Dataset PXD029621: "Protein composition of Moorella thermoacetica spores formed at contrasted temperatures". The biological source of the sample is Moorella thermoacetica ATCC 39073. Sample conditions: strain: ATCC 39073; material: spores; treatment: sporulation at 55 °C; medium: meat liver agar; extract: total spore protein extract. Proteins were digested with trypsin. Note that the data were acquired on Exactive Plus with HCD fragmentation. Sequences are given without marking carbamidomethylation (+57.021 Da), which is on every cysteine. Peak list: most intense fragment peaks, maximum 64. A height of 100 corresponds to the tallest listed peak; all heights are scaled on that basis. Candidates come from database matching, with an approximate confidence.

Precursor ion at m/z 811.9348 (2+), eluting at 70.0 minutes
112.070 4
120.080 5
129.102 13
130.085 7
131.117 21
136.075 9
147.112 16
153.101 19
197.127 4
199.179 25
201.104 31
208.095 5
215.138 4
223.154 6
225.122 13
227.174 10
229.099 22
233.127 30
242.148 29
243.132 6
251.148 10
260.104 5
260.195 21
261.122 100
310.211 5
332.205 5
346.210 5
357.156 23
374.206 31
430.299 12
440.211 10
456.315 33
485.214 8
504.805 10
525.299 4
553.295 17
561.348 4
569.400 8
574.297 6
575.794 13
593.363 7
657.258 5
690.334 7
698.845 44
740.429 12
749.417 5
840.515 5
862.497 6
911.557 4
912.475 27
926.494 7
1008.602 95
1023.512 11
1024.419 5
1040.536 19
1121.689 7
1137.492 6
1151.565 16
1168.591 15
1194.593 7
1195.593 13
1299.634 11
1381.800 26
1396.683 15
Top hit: LLPMQQGDFYGILK
Conf.: 99%
Other candidates: nothing close
Monoisotopic mass: 1621.8538 Da
Marked peaks:
147.112 → y1
260.195 → y2
430.299 → y4
593.363 → y5
740.429 → y6
912.475 → y8
1040.536 → y9
1168.591 → y10
1299.634 → y11
1396.683 → y12
698.845 → y12++
227.174 → b2
129.102 → y1-H2O
130.085 → y1-NH3
1023.512 → y9-NH3
1151.565 → y10-NH3
575.794 → y10-H2O++
690.334 → y12-NH3++
199.179 → a2
357.156 → int. PMQ
485.214 → int. PMQQ
657.258 → int. PMQQGD
120.080 → imm(F)
136.075 → imm(Y)
Probably mixed in: LQPYIPAAAELPVLK [z=2] - b2 242.148, y4 456.315, y5 569.400, y8 840.515, y10 1008.602, y11 1121.689, y13 1381.800